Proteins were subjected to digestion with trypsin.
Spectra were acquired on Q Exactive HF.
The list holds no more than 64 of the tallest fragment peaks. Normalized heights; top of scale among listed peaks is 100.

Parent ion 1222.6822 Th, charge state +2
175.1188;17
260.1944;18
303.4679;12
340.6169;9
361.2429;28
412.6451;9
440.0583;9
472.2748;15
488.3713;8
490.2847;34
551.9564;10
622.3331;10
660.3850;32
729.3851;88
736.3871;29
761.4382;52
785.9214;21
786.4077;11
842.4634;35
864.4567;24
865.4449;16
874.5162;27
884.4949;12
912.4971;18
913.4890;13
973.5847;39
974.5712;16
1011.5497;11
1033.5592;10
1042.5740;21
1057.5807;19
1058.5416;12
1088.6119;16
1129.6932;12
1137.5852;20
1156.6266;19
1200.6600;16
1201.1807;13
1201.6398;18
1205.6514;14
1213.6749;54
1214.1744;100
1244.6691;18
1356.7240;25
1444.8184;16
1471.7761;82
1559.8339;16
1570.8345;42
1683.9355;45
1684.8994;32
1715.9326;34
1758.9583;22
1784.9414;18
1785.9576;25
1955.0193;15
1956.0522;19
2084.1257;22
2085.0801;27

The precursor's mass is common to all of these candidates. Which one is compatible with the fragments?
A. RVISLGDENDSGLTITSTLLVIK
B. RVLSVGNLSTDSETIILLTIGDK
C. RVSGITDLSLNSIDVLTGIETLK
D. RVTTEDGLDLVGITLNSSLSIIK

Answer: C
The b and y ion matches total 3 for A, 0 for B, 21 for C and 3 for D.

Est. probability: 0.99
Assignments:
260.1944	y2
361.2429	y3
472.2748	y4-H2O
490.2847	y4
622.3331	b12(2+)
660.3850	y6
729.3851	b7
736.3871	b14(2+)
761.4382	y7
785.9214	b15(2+)
842.4634	b8
874.5162	y8
912.4971	b18-H2O(2+)
973.5847	y9
1033.5592	b20-H2O(2+)
1042.5740	b10
1088.6119	y10
1156.6266	b11
1213.6749	precursor-H2O(2+)
1214.1744	precursor-NH3(2+)
1356.7240	b13
1471.7761	b14
1570.8345	b15
1683.9355	b16
1784.9414	b17
1785.9576	b17 M+1
2084.1257	b20